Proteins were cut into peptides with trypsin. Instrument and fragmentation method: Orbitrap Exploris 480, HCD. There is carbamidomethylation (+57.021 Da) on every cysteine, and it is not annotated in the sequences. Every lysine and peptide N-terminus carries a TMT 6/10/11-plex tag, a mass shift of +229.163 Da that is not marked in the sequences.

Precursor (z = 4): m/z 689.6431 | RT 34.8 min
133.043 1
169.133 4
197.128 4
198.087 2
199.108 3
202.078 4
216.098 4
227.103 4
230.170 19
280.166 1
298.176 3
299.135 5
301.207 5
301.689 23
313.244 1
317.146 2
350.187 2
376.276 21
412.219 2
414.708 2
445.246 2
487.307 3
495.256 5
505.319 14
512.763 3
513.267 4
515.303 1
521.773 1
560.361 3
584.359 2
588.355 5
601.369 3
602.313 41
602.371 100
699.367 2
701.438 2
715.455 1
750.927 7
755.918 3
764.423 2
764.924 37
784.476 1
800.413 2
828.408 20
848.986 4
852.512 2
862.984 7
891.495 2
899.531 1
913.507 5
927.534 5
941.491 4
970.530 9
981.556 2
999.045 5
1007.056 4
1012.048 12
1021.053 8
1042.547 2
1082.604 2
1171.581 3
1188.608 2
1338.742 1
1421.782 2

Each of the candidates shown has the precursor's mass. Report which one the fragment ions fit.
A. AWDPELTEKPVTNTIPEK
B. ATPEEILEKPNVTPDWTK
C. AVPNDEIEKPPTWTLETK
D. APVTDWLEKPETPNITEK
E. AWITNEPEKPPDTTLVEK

It's A: AWDPELTEKPVTNTIPEK. b and y ions with a match: 17 for A, 2 for B, 2 for C, 5 for D and 4 for E.

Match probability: 99%
Explained peaks: PV-CO internal (169.133), PV internal (197.128), TN-H2O internal (198.087), PE-CO internal (199.108), TN internal (216.098), PE internal (227.103), whole tag (230.170), PVT-H2O internal (280.166), PVT internal (298.176), TNT-H2O internal (299.135), b1 (301.207), y3++ (301.689), TNT internal (317.146), y1 (376.276), PVTN internal (412.219), y2-H2O (487.307), y2 (505.319), PVTNT internal (513.267), y3-H2O (584.359), TEK internal (588.355), b3 (602.313), y3 (602.371), b4 (699.367), LTEK internal (701.438), y4 (715.455), b9-H2O++ (755.918), b9++ (764.924), y10-NH3++ (784.476), a5 (800.413), b5 (828.408), b11++ (862.984), b12++ (913.507), PELTEK internal (927.534), b6 (941.491), b13++ (970.530), b14-H2O++ (1012.048), b14++ (1021.053), b7 (1042.547), b8 (1171.581)